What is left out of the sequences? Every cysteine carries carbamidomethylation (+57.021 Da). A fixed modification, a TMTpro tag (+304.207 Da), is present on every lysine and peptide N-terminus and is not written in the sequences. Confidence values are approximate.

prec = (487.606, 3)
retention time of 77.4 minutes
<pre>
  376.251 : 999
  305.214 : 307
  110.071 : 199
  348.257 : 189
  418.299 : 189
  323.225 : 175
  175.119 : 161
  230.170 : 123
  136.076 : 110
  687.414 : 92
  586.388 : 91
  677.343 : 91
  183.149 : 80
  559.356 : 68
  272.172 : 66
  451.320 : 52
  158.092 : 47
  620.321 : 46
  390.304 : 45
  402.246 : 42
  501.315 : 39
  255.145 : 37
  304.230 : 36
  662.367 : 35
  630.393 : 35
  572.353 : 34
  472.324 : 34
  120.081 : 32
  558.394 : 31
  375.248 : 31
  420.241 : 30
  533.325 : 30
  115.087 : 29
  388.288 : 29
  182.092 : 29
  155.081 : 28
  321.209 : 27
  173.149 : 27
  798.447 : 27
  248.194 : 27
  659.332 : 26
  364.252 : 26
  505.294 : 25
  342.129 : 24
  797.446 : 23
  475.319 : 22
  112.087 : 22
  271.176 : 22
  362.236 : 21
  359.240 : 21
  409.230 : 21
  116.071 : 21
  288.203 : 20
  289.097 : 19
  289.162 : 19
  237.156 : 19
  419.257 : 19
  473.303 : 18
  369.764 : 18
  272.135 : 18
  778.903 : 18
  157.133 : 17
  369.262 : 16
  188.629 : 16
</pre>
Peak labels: 112.09 (imm(R-NH3)), 155.08 (internal GP), 158.09 (y_1-NH3), 175.12 (y_1), 271.18 (y_2-NH3), 288.20 (y_2), 305.21 (tag ion), 348.26 (a_1), 359.24 (y_3), 376.25 (b_1), 472.32 (y_4), 505.29 (b_2), 559.36 (y_5), 620.32 (b_3), 630.39 (y_6), 659.33 (b_4-H2O), 677.34 (b_4), 687.41 (y_7)
Possible peptides: {"AEDGPGASLALR": "firm, 99%"}
Modifications: only the fixed ones | Intensity explained: 52% | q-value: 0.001 | Protein match: Obscurin-like protein 1 (OBSL1, O75147) | Position in protein: 184-195 | Protein's organism: Homo sapiens | Precursor neutral mass: 1459.796 Da | Residues whose order the peaks leave open: none

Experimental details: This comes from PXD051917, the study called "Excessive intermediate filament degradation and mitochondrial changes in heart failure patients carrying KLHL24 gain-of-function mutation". Source species: Homo sapiens. Cardiomyocytes were lysed in SDS, reduced, alkylated, digested with trypsin, labelled with TMTpro, pooled and split into 20 high-pH fractions. FFPE heart tissue was digested label-free. Both were run on nanoLC C18 with Orbitrap Exploris 480 DDA. Digestion of the proteins employed trypsin. Instrument: Orbitrap Exploris 480 (fragmentation by HCD).